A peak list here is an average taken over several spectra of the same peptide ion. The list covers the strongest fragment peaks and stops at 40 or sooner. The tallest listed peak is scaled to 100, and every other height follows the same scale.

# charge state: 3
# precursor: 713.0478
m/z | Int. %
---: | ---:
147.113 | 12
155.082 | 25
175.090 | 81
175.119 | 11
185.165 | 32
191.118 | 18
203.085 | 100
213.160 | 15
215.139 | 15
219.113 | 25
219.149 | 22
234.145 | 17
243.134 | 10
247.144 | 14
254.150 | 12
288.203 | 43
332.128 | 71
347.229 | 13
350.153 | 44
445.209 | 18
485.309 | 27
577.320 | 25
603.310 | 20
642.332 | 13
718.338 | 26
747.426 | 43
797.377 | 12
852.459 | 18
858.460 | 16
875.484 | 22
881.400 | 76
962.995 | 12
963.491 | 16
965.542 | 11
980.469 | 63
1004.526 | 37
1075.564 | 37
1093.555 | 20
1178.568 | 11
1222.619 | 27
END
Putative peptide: VLPGVGAETGQYLTEHPGIAK
ID confidence: probable, 90%
PTMs: none; Formula: C96H153N25O30; Matched intensity: 14%; Bond coverage: 5 of 20; Protein's organism: Escherichia coli; Order not fixed by the main ion series: V1-L2, P3-Y12, T14-H16, P17-A20
Marked peaks: 147.113 (y1), 485.309 (y5), 852.459 (y8), 965.542 (y9), 962.995 (y19^2), 642.332 (y19^3), 213.160 (b2), 185.165 (a2), 963.491 (y19^2 M+1)

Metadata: In terms of species, the sample is from Escherichia coli. Spectra were acquired by HCD fragmentation.